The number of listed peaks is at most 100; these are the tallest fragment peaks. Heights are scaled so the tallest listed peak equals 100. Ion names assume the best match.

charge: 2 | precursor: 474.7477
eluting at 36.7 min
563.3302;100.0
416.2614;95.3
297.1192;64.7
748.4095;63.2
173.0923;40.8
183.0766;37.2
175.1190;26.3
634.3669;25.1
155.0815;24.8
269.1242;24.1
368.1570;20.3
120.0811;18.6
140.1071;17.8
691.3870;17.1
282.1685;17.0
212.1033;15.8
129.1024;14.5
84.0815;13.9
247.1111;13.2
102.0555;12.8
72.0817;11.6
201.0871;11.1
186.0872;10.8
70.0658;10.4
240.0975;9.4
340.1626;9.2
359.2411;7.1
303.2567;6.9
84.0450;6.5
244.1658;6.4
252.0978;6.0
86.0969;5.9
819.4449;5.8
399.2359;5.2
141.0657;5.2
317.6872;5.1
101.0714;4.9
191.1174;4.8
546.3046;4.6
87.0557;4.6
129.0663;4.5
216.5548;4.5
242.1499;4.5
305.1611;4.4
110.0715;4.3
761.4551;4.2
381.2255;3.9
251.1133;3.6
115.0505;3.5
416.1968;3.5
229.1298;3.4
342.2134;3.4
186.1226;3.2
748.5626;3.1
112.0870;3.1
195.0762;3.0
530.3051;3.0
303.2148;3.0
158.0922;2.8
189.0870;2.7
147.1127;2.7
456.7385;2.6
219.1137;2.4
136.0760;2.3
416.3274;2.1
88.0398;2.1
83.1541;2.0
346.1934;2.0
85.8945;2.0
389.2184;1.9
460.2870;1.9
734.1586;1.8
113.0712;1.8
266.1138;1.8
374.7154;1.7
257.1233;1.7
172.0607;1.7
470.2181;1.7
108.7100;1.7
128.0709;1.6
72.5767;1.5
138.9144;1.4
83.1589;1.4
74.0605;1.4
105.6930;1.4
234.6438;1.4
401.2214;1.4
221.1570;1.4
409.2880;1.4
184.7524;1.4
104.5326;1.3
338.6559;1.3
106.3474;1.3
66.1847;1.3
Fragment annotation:
563.3302  y4
416.2614  y3
297.1192  b4-H2O
748.4095  y7
173.0923  a2
183.0766  b2-H2O
175.1190  y1
634.3669  y5
368.1570  b5-H2O
120.0811  imm(F)
691.3870  y6
282.1685  y4 2+
102.0555  a1
201.0871  b2
186.0872  int AGG
240.0975  b3-H2O
359.2411  y2
84.0450  imm(E-H2O)
819.4449  y8
399.2359  y3-NH3
317.6872  y5 2+
101.0714  int AG-CO
191.1174  int AF-CO
546.3046  y4-NH3
87.0557  int GG-CO
129.0663  int AG
242.1499  int GK(+56.03)
115.0505  int GG
342.2134  y2-NH3
112.0870  imm(R-NH3)
158.0922  y1-NH3
219.1137  int AF
389.2184  int FGK(+56.03)
257.1233  int AGGA
Best match: EAGGAFGK(+56.03)R 90%
PTMs: propionylation on K8
Chemical formula: C41H65N13O13
Monoisotopic mass: 947.4825 Da
Intensity explained: 69%
Bond coverage: 8 of 8
Taxon: Homo sapiens
Residues whose order the peaks leave open: none

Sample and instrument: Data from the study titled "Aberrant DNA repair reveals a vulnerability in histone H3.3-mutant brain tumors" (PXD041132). The sample was obtained from Homo sapiens. Conditions of this sample: strain: U2OS; material: cells (histone gel bands from total extract). The protein sample was treated with trypsin for digestion. Data were collected with HCD fragmentation on Q Exactive HF.